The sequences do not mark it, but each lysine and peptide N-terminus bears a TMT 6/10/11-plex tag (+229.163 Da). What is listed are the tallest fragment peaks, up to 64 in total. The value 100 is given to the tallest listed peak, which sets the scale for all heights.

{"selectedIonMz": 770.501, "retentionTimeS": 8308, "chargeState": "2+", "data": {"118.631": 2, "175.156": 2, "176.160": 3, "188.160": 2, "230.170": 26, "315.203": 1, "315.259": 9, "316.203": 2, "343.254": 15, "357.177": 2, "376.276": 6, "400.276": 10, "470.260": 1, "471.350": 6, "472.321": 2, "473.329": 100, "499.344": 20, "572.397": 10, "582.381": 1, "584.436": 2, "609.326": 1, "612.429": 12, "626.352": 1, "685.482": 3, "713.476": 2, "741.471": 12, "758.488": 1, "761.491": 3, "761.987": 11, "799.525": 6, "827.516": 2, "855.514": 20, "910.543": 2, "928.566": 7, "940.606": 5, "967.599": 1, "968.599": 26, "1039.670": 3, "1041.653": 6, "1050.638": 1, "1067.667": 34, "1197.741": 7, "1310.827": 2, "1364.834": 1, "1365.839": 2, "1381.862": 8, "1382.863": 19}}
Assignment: IGVIENLVPK
Confidence: very high, 99%
Theoretical neutral mass: 1538.9802 Da
Intensity explained: 87%
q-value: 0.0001
Source protein: Phosphoglycerate kinase (pgk, A0A0E3D3P6)
Position in protein: 208-217
Organism: Lacticaseibacillus rhamnosus
Measured neutral mass: 1538.987 Da
Ions assigned: intact tag (230.170); a1 (315.259); b1 (343.254); internal IEN (357.177); y1 (376.276); b2 (400.276); internal IENL (470.260); a3 (471.350); y2 (473.329); b3 (499.344); y3 (572.397); a4 (584.436); b4 (612.429); y4 (685.482); a5 (713.476); b5 (741.471); parent-H2O^2 (761.491); parent-NH3^2 (761.987); y5 (799.525); a6 (827.516); b6 (855.514); y6 (928.566); a7 (940.606); b7 (968.599); a8 (1039.670); y7 (1041.653); b8-NH3 (1050.638); b8 (1067.667); y9 (1197.741)

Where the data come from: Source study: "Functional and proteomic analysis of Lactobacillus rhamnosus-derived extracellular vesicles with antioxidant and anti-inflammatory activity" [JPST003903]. Source species: Lacticaseibacillus rhamnosus. Sample details: strain: BS-Pro-8 (KCTC 15876BP); material: bacterial vesicles (extracellular vesicles and cell-derived vesicles, pooled); method: TMT 6-plex, nano-LC C18, Orbitrap Exploris 480; tmt channels: extracellular vesicles and cell-derived vesicles. Protease: trypsin. Fragmentation = HCD.